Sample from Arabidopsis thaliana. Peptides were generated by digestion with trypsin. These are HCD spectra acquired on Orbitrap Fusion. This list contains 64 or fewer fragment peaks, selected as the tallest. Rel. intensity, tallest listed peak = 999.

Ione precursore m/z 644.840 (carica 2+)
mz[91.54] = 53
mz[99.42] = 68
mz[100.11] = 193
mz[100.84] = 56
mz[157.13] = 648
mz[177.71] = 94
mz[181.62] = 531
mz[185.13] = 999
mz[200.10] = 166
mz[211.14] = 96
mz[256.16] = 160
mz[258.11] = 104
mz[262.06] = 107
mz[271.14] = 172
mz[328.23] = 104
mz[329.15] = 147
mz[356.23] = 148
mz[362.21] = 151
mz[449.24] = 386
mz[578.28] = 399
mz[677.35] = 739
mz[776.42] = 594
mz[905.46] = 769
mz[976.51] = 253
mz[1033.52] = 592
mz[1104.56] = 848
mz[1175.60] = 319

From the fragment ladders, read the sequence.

The precursor, m/z 644.840 with charge state 2+, has neutral mass 1287.665 Da.

Beginning at water plus a proton (19.018), read the y ions from the C-terminus:
y 362.21: +343.19 = a gap that this step does not resolve
y 449.24: +87.03 = S
y 578.28: +129.04 = E
y 677.35: +99.07 = V
y 776.42: +99.07 = V
y 905.46: +129.04 = E
y 976.51: +71.05 = A
y 1033.52: +57.01 = G
y 1104.56: +71.04 = A
y 1175.60: +71.04 = A
Mass difference, last y ion to MH+: 113.07 = L/I

The b ladder begins at 1.007 (a proton) and is read from the N-terminus:
b2 185.13: +184.12 = maybe A + L/I; order not shown
b3 256.16: +71.03 = A

What the steps support is LAAGAEVVES<343.19>; they leave the rest open. Any L could be I.

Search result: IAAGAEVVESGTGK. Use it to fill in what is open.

343.19: GTGK, 343.186 by calculation
Peptide mass: 1287.667 Da (calculated).

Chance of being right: 0.99
Assignments: y4 (362.21), y5 (449.24), y6 (578.28), y7 (677.35), y8 (776.42), y9 (905.46), y10 (976.51), y11 (1033.52), y12 (1104.56), y13 (1175.60), b2 (185.13), b3 (256.16), a2 (157.13), int(AAG) (200.10), int(GAE) (258.11), int(AAGA) (271.14), int(AGAE) (329.15)